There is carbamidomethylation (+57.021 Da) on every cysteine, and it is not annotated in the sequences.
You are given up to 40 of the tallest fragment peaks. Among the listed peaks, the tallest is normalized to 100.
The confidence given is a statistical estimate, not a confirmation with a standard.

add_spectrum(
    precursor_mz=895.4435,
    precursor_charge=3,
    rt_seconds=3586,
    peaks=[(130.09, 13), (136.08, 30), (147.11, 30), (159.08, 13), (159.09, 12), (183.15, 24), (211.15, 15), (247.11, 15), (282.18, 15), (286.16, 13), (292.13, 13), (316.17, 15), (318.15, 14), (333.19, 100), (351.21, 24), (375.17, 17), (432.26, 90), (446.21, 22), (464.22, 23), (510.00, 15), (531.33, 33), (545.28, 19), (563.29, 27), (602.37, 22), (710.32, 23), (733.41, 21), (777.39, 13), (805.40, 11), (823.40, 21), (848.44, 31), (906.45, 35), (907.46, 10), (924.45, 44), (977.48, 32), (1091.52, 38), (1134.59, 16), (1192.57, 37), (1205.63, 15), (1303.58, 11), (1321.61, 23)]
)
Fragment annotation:
ion	m/z
y1	147.11
y2	333.19
y3	432.26
y4	531.33
y5	602.37
y6	733.41
y7	848.44
y8	977.48
y9	1091.52
y10	1192.57
y11	1321.61
b3	292.13
b5	464.22
b6	563.29
b7	710.32
b8	823.40
b9	924.45
b11	1134.59
b12	1205.63
y1-NH3	130.09
y2-NH3	316.17
b4-H2O	375.17
b5-H2O	446.21
b6-H2O	545.28
b8-H2O	805.40
b9-H2O	906.45
int AS	159.08
int PL-CO	183.15
int PL	211.15
int VM(ox)	247.11
int PLA	282.18
int VW	286.16
int AVM(ox)	318.15
immonium Y	136.08
immonium W	159.09
ID: AGYTAVM(ox)ITPLASAETNEDMAVVWK [0.99]
Modifications: oxidation on M7 | Calculated mass: 2683.2873 Da | Error: +7.9 ppm | Intensity explained: 93% | Backbone bonds with an ion: 19 of 24 | Protein: KN motif and ankyrin repeat domain-containing protein 4 (KANK4, Q5T7N3) | Position in protein: 857-881 | Precursor neutral mass: 2683.309 Da

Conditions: In terms of species, the sample is from Homo sapiens. Peptides were generated by digestion with trypsin. Fragmentation | HCD.